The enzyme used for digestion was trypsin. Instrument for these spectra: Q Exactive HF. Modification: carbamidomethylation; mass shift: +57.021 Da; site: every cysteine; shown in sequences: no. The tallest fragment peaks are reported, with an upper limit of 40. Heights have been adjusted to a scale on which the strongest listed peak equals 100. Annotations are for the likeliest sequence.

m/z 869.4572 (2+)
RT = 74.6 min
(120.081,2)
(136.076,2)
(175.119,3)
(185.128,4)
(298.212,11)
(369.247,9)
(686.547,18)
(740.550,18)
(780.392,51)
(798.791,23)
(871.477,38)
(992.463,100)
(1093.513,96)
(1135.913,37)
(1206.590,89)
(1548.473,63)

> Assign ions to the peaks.
175.119 y1; 780.392 y6; 992.463 y8; 1093.513 y9; 1206.590 y10; 185.128 b2; 298.212 b3; 369.247 b4; 136.076 imm Y

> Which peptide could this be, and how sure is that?
ALLAYITPDYEEIAR
Confidence in the match: high, 99%